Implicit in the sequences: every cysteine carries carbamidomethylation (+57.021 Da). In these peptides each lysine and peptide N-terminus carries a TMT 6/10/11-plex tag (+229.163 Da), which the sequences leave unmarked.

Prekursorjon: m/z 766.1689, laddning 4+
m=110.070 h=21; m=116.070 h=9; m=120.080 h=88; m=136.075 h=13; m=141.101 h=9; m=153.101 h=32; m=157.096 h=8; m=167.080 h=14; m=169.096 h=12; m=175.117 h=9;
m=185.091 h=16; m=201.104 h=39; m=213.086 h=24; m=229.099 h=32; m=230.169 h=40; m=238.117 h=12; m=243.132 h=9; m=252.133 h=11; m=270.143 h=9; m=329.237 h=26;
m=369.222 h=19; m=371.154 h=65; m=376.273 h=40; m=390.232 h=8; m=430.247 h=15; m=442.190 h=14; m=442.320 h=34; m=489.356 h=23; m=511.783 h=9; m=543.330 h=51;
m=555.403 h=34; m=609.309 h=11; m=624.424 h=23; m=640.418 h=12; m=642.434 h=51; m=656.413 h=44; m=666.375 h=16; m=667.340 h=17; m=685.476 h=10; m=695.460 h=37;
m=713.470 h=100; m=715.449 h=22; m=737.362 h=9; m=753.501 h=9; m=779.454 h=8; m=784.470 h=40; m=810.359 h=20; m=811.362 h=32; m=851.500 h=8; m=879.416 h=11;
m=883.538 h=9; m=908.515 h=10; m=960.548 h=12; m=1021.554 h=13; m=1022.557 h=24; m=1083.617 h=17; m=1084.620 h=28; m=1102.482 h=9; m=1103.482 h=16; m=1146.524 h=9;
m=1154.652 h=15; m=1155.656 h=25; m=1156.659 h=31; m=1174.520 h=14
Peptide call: AELIQVTAGDPATLEYTVSGTPELK
Certainty: 90%
Modified residues: only the fixed ones
Mass error: -5.6 ppm
Intensity explained: 21%
Cleavages seen: 9 of 24
Observed mass: 3060.646 Da
Annotated peaks: 136.075 [Imm-Y] | 230.169 [tag ion] | 376.273 [y1+] | 430.247 [b2+] | 489.356 [y2+] | 543.330 [b3+] | 656.413 [b4+] | 715.449 [y4+] | 784.470 [b5+] | 883.538 [b6+] | 960.548 [y7+]

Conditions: Digestion protease: trypsin. The fragments were produced by HCD.